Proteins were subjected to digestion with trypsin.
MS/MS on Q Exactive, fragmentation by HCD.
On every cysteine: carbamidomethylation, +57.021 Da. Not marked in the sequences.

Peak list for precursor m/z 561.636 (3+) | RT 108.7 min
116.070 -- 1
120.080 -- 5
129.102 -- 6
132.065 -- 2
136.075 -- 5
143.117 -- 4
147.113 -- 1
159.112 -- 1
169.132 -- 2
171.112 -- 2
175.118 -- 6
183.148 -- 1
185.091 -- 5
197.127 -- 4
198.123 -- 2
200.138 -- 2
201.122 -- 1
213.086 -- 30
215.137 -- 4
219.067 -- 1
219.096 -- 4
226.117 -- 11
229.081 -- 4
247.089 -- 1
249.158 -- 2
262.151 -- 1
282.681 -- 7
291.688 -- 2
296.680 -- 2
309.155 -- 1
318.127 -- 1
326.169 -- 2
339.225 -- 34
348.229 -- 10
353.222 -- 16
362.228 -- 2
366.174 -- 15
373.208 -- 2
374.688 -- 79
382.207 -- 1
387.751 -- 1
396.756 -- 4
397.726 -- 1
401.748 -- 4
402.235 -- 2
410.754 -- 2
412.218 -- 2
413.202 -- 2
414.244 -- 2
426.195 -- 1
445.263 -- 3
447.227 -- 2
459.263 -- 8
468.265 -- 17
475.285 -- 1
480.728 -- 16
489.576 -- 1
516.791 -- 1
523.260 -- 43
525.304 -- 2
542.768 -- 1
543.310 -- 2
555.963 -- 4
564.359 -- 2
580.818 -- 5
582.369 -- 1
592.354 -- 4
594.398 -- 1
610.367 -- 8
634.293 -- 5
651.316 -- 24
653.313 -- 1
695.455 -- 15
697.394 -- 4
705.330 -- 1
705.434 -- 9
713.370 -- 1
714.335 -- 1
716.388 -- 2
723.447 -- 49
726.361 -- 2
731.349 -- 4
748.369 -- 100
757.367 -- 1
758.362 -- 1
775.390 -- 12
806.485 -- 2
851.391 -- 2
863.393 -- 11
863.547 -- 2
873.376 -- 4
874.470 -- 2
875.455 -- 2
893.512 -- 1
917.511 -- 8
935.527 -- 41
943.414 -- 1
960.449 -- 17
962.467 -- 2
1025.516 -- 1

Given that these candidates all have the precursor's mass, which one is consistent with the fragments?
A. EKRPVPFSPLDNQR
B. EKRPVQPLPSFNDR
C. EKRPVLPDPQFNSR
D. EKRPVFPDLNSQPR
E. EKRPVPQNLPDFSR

The answer is C. b and y ions matched: 4 for A, 5 for B, 18 for C, 4 for D and 5 for E.

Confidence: 99%
Identified fragments:
120.080: immonium F
169.132: int. PV-CO
175.118: y1
185.091: int. PD-CO
197.127: int. PV
198.123: int. PQ-CO
213.086: int. PD
226.117: int. PQ
262.151: y2
296.680: b5-H2O++
326.169: int. LPD
353.222: b6-H2O++
362.228: b6++
366.174: y6-NH3++
374.688: y6++
401.748: b7-H2O++
410.754: b7++
414.244: b3
459.263: b8-H2O++
468.265: b8++
480.728: y8++
516.791: b9++
523.260: y4
555.963: p-NH3+++
580.818: b10++
582.369: a5
592.354: b5-H2O
610.367: b5
634.293: y5-NH3
651.316: y5
695.455: a6
705.434: b6-H2O
723.447: b6
731.349: y6-NH3
748.369: y6
863.393: y7
917.511: b8-H2O
935.527: b8
943.414: y8-NH3
960.449: y8